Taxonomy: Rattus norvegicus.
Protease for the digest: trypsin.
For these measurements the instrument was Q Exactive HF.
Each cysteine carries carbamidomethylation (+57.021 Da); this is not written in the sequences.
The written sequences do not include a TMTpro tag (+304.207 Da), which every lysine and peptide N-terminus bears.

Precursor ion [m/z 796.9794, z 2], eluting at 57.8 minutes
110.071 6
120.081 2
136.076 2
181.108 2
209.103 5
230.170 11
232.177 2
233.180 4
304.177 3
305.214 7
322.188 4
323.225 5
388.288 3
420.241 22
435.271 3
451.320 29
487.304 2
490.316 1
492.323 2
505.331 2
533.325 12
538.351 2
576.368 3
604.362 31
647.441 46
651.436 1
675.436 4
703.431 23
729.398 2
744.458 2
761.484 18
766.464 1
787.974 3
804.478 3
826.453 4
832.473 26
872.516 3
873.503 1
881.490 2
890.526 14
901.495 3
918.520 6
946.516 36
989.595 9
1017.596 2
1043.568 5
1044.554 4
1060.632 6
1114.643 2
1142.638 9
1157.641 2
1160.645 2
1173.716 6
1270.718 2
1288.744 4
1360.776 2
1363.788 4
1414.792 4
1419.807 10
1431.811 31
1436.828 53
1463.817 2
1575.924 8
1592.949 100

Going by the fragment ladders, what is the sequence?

The precursor sits at m/z 796.9794 with charge 2+, so the neutral mass is 1591.944 Da.

y-ion series, C-terminus onward, starting at 19.018 (water plus a proton):
y1 451.320: +432.302 = K(+304.21)
y3 647.441: +196.121 = possibly P + V (order not shown)
y4 761.484: +114.043 = N
y5 890.526: +129.042 = E
y6 989.595: +99.069 = V
y7 1060.632: +71.037 = A
y8 1173.716: +113.084 = L/I
From the last y ion up to MH+: 419.24 = D with the terminal +304.21

Take a proton (1.007) as the start and read the b series from the N-terminus:
b1 420.241: +419.234 = D with the terminal +304.21
b2 533.325: +113.084 = L/I
b3 604.362: +71.037 = A
b4 703.431: +99.069 = V
b5 832.473: +129.042 = E
b6 946.516: +114.043 = N
b7 1043.568: +97.052 = P
b8 1142.638: +99.070 = V
From the final b ion to the full peptide (MH+, water subtracted): 432.30 = K(+304.21)

Match: DLAVENPVK, calculated mass 1591.943 Da. The masses do not tell L from I, so that choice is not read from the ladders.

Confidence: very high
Ion assignments: 451.320 y1; 647.441 y3; 761.484 y4; 890.526 y5; 989.595 y6; 1060.632 y7; 1173.716 y8; 420.241 b1; 533.325 b2; 604.362 b3; 703.431 b4; 832.473 b5; 946.516 b6; 1043.568 b7; 1142.638 b8; 744.458 y4-NH3; 872.516 y5-H2O; 873.503 y5-NH3; 505.331 a2; 576.368 a3; 675.436 a4; 804.478 a5; 918.520 a6; 1114.643 a8; 787.974 precursor-H2O++; 1592.949 precursor; 305.214 whole tag